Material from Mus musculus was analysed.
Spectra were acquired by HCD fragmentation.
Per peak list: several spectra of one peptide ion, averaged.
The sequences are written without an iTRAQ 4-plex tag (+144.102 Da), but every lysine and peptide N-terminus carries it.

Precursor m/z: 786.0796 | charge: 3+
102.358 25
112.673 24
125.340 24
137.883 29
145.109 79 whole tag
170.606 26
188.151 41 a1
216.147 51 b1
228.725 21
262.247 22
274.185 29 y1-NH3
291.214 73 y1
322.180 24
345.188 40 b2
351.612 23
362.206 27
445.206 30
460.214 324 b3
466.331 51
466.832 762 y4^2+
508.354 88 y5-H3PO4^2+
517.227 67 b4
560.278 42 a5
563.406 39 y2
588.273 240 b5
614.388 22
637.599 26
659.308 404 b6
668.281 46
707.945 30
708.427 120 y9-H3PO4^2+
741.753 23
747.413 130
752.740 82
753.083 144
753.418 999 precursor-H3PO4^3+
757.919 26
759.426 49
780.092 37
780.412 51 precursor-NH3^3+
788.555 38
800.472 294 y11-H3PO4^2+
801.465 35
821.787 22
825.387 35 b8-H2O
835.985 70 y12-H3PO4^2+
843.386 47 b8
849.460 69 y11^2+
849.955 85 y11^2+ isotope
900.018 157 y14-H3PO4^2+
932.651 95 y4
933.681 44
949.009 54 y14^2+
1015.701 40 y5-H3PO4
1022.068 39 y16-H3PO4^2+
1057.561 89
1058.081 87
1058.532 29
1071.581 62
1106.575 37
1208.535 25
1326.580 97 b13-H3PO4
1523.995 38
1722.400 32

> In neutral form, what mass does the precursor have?
It is 2355.217 Da, since (m/z − 1.00728) × 3 gives that value.

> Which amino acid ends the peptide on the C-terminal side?
Lysine, symbol K.

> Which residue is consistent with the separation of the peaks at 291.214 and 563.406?
A gap of 272.192 fits lysine (K) with an iTRAQ 4-plex tag, residue mass 272.197.

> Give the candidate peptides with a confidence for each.
AEDGAAPSPSSET[+79.9663]PKKK
Est. probability: 0.98

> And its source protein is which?
Myristoylated alanine-rich C-kinase substrate (Marcks, P26645), residues 131 to 147.

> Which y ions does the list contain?
y1, y2, y4, y11 and y14.